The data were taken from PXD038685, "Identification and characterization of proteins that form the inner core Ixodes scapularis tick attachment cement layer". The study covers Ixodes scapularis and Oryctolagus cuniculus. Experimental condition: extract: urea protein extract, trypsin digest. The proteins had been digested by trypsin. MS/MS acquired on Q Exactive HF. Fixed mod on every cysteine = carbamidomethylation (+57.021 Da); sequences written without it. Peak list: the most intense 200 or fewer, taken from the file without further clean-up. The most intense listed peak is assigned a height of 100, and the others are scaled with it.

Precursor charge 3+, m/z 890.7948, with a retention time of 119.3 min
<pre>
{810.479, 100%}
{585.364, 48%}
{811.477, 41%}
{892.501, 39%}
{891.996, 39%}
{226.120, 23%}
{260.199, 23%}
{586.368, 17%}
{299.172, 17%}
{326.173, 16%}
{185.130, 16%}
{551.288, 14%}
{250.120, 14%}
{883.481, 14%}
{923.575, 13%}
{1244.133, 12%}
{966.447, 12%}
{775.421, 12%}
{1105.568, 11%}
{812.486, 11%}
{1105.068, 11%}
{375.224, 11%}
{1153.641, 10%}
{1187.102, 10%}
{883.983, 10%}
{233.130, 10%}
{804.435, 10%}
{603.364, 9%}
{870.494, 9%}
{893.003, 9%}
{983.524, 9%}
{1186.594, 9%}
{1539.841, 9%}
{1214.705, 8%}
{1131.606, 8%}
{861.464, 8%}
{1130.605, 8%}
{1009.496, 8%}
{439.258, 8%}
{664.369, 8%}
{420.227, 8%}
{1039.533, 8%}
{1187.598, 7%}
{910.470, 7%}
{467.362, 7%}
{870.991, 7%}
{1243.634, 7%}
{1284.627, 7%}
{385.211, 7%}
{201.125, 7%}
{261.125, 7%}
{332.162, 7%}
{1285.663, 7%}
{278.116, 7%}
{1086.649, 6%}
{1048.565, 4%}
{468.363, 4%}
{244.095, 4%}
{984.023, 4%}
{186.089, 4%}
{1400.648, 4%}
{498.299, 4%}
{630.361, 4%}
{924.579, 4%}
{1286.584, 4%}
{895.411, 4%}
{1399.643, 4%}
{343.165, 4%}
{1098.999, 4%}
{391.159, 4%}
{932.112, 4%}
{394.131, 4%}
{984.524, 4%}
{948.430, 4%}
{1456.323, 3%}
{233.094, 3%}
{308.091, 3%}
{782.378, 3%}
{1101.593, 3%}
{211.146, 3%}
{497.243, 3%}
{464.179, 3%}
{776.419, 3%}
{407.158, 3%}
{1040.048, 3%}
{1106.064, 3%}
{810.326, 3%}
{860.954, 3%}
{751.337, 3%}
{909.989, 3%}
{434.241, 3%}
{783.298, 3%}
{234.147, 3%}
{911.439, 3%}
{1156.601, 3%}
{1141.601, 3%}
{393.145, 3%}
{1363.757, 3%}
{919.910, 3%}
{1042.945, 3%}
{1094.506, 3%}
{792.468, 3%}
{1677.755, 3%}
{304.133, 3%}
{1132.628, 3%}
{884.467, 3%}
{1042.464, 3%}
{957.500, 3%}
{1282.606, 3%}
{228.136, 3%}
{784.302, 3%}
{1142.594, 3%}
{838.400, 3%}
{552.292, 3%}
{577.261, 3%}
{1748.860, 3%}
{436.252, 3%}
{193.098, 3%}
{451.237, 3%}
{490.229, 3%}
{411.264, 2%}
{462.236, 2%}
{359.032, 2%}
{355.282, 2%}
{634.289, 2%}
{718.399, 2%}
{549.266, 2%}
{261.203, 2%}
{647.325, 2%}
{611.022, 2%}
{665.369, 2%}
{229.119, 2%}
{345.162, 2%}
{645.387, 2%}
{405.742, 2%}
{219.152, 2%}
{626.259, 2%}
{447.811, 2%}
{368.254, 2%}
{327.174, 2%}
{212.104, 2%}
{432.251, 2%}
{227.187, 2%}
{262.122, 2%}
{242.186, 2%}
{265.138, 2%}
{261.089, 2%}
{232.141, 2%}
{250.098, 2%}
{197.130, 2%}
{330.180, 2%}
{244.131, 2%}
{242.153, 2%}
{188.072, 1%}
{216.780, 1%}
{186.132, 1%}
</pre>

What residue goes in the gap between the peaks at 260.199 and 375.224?
The gap equals 115.025 and corresponds to aspartate (D), which has a residue mass of 115.027.

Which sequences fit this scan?
1. IANYDQFVQDFDKYIPQPIDIK: high, 99%

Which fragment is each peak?
260.199 y2
375.224 y3
585.364 y5
810.479 y7
405.742 y7 2+
923.575 y8
1214.705 y10
909.989 y15 2+
983.524 y16 2+
1105.068 y18 2+
1186.594 y19 2+
1243.634 y20 2+
185.130 b2
299.172 b3
462.236 b4
577.261 b5
242.186 y2-H2O
792.468 y7-H2O
434.241 a4
549.266 a5
326.173 PID internal
343.165 VQD internal
393.145 NYD internal
407.158 YDQ internal
439.258 PIDI internal
464.179 ANYD internal
490.229 DQFV internal
551.288 PQPID internal
664.369 PQPIDI internal
186.132 b2 isotope
261.203 y2 isotope
327.174 PID internal isotope
552.292 PQPID internal isotope
586.368 y5 isotope
665.369 PQPIDI internal isotope
811.477 y7 isotope
812.486 y7 2nd isotope
924.579 y8 isotope
984.023 y16 2+ isotope
984.524 y16 2+ 2nd isotope
1105.568 y18 2+ isotope
1106.064 y18 2+ 2nd isotope
1187.102 y19 2+ isotope
1187.598 y19 2+ 2nd isotope
1244.133 y20 2+ isotope

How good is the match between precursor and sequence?
Calc. m/z 890.7865, error +9.3 ppm.

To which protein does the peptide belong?
Putative serine/threonine protein kinase (A0A4D5RZT7, Ixodes scapularis), residues 3344 to 3365.

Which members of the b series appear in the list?
b2, b3, b4 and b5.